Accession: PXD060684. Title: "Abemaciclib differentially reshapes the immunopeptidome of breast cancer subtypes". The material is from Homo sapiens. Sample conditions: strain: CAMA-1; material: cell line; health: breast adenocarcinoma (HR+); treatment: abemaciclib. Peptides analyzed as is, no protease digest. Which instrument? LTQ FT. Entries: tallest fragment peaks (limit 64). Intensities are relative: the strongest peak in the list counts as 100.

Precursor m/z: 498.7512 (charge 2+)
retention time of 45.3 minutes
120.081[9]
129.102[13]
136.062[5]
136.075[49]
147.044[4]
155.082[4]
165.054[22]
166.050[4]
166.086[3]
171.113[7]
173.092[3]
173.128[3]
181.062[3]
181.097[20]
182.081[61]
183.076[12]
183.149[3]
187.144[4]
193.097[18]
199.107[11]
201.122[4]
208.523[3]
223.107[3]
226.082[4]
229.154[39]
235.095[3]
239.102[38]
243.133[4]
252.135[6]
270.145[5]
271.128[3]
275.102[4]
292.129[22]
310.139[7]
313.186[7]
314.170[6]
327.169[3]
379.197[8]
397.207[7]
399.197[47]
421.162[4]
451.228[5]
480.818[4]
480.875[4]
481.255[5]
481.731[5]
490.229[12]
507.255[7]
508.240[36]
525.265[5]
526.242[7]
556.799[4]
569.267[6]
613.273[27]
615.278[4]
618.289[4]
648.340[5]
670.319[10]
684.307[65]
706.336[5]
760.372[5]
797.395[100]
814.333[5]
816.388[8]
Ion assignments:
| m/z | ion |
|---|---|
| 136.075 | Imm-Y |
| 182.081 | y1 |
| 183.076 | b2-17 |
| 313.186 | b3 |
| 399.197 | y7(2+) |
| 490.229 | prec-17(2+) |
| 526.242 | y4 |
| 613.273 | y5 |
| 684.307 | y6 |
| 797.395 | y7 |
Likeliest peptide: AQIASGMRY, near certain
Elemental formula: C42H69N13O13S | Error: +2.0 ppm | Matched intensity: 47% | Protein match: Epithelial discoidin domain-containing receptor 1 (DDR1, Q08345) | Taxon: Homo sapiens | Observed mass: 995.488 Da | Residues the ladder does not order: A1-Q2, G6-R8